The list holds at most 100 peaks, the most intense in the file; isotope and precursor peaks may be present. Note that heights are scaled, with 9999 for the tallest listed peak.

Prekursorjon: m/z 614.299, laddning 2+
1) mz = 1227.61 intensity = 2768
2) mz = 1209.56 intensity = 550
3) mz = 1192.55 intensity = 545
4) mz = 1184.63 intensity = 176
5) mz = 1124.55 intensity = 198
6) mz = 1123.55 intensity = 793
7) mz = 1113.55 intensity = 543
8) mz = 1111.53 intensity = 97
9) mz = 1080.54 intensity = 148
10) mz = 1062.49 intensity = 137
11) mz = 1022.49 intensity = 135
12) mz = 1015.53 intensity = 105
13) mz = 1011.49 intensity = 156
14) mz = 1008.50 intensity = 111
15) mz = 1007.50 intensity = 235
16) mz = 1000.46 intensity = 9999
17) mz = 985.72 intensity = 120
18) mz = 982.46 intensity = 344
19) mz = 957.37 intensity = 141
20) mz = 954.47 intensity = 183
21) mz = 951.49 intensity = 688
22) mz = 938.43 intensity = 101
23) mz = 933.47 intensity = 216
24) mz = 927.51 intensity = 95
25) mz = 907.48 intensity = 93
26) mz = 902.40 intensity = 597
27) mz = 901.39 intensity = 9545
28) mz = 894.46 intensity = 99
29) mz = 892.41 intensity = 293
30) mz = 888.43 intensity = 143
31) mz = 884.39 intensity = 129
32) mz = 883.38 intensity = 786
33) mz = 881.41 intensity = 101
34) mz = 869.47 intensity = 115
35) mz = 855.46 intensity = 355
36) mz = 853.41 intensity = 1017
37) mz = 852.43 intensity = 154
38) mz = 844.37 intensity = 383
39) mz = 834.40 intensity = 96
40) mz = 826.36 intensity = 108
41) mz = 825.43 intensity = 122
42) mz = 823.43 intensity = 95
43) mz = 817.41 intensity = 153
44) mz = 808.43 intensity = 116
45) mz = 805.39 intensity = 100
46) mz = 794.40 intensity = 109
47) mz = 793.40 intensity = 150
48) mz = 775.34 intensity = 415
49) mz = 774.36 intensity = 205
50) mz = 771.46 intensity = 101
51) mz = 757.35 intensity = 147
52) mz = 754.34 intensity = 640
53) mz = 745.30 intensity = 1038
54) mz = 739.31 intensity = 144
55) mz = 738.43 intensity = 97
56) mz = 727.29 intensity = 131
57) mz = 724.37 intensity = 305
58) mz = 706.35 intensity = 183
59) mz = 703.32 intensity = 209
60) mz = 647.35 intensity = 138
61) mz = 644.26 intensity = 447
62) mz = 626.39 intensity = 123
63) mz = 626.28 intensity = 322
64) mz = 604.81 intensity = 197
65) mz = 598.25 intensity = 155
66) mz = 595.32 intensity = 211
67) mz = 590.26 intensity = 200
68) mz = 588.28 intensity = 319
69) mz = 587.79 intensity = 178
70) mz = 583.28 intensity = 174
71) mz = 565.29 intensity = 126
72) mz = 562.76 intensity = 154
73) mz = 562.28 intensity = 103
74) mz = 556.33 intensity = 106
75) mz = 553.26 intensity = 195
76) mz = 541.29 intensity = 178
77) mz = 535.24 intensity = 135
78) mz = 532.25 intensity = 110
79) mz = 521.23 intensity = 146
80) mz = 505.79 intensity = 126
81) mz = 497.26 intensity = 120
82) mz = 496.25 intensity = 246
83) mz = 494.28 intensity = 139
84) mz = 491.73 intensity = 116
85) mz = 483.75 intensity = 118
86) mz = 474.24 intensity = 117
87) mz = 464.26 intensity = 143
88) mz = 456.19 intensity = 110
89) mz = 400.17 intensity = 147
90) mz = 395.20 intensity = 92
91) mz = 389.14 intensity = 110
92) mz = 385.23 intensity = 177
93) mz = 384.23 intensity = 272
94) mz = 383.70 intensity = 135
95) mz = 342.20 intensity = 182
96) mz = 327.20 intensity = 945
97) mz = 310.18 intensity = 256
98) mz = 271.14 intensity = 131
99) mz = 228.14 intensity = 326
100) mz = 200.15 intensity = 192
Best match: NLVGVTHTEEE
Reliability: 99%
Could also be: none in contention
Modified residues: none
Calculated monoisotopic mass: 1226.5779 Da
Cleavages seen: 8 of 10
Specificity: one end was not made by the enzyme
Annotation:
644.26 y5
745.30 y6 +T
844.37 y7 +V
901.39 y8 +G
1000.46 y9 +V
1113.55 y10 +L
228.14 b2 +NL
327.20 b3 +V
384.23 b4 +G
951.49 b9
1080.54 b10 +E
727.29 y6-H2O
826.36 y7-H2O
883.38 y8-H2O
982.46 y9-H2O
491.73 y9-H2O++
310.18 b3-NH3
933.47 b9-H2O
395.20 internal GVTH
884.39 y8-H2O isotope
902.40 y8 isotope

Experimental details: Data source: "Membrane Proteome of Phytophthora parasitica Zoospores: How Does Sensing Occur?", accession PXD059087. Organism: Phytophthora nicotianae. Experimental condition: material: zoospore flagella membrane fraction; time: zoospore stage; medium: V8 liquid medium, then 2% water agar for 7 days, zoospores released in water; extract: membrane-enriched (Mem-PER), SDS-PAGE gel band in-gel tryptic digest. Enzyme: trypsin. The mass spectrometer used for acquisition was timsTOF Pro.